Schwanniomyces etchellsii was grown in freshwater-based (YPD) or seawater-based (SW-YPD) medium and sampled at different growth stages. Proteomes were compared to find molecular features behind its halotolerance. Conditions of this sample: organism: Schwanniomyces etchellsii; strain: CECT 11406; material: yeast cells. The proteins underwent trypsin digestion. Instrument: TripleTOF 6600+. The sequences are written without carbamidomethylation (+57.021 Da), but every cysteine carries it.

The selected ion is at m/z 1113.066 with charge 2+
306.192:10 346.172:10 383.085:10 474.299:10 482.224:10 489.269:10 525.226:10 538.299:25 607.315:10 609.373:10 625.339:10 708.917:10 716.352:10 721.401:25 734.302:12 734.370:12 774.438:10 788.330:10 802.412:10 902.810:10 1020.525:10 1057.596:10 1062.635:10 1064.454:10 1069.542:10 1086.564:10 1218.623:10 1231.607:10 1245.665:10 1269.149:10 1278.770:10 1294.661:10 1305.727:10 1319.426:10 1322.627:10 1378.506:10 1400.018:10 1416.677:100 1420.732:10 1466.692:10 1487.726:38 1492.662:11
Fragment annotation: 1064.45 y9 | 1416.68 y13 | 1487.73 y14 +A | 1069.54 y20²⁺ | 538.30 b5 | 625.34 b6 +S | 607.32 b6-H2O
Ranking: {"SVHTISIAPGVVDTEMQGDIR": "very likely"}
Molecular formula: C94H157N27O33S
Monoisotopic mass: 2224.1158 Da
Matched intensity: 35%
Cleavages seen: 6 of 20
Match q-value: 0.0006
Order not shown by the fragments: V2-I5, P9-V12, D13-R21